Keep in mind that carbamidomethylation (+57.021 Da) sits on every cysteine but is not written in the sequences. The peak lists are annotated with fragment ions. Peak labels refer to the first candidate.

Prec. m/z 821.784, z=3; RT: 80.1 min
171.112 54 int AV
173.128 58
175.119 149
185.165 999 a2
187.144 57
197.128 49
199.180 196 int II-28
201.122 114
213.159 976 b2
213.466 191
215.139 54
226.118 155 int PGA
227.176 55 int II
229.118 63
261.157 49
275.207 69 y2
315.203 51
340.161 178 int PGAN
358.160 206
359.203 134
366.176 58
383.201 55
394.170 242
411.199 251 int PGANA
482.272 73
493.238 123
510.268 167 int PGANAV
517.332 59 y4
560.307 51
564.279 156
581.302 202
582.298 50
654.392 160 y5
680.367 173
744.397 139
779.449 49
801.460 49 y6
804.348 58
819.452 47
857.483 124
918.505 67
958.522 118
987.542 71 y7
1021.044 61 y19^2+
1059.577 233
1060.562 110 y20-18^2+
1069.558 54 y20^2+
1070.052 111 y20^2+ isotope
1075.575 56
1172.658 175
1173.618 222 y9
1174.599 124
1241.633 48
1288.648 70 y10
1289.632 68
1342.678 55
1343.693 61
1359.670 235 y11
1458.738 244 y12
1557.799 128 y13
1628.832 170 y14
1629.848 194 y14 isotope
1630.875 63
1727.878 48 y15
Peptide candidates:
1. VIIPGANAVAVVADGEWFHLEKK - 0.99
Theoretical neutral mass: 2462.3322 Da | Share of listed intensity explained: 57% | Bonds covered: 15 of 22 | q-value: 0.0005 | Protein's organism: Dreissena polymorpha

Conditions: The sample was sourced from Dreissena polymorpha. Enzyme: trypsin. Instrument: Q Exactive HF.